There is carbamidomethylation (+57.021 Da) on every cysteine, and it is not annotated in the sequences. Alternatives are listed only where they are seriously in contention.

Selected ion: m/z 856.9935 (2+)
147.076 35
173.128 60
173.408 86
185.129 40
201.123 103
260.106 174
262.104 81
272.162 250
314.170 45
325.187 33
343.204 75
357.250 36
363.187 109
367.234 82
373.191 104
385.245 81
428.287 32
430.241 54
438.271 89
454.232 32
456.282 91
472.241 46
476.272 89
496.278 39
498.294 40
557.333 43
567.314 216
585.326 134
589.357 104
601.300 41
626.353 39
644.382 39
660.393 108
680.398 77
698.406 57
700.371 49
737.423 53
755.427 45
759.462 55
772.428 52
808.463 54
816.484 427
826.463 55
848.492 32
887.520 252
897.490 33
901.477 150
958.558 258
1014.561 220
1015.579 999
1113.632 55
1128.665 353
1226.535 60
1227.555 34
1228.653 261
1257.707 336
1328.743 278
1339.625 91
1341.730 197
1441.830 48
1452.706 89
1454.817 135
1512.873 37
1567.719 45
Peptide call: SIALAELGAAGVALLSEK, 99%
Mods: none | Molecular formula: C76H133N19O25 | Theoretical neutral mass: 1711.9720 Da | Error: +0.3 ppm | Backbone bonds with an ion: 14 of 17 | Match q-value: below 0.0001
Peak labels:
363.19 y_3
476.27 y_4
589.36 y_5
660.39 y_6
759.46 y_7
816.48 y_8
887.52 y_9
958.56 y_10
1015.58 y_11
1128.67 y_12
1257.71 y_13
1328.74 y_14
1441.83 y_15
1512.87 y_16
201.12 b_2
272.16 b_3
385.25 b_4
456.28 b_5
585.33 b_6
698.41 b_7
755.43 b_8
826.46 b_9
367.23 b_4-H2O
438.27 b_5-H2O
567.31 b_6-H2O
680.40 b_7-H2O
737.42 b_8-H2O
808.46 b_9-H2O
173.13 a_2
357.25 a_4
428.29 a_5
557.33 a_6
185.13 int IA
314.17 int LAE
Likely co-fragmented peptide: MQIIDVIEQTISAPR, 2+, precursor 857.46. Ions: b_2 260.11, b_3 373.19, y_4 430.24, b_5 601.30, b_6 700.37, y_7 772.43, y_8 901.48, y_9 1014.56, y_10 1113.63, y_11 1228.65, y_12 1341.73, y_13 1454.82

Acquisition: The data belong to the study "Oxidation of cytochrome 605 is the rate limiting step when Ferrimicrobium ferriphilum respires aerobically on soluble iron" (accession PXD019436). Organism: Ferrimicrobium acidiphilum DSM 19497. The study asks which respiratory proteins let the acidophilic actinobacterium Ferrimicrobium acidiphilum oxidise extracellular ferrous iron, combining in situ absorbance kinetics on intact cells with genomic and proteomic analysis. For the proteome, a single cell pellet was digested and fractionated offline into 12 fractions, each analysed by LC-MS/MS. Experimental condition: strain: DSM 19497; material: cells. Enzyme: trypsin. Instrument: Orbitrap Fusion, HCD.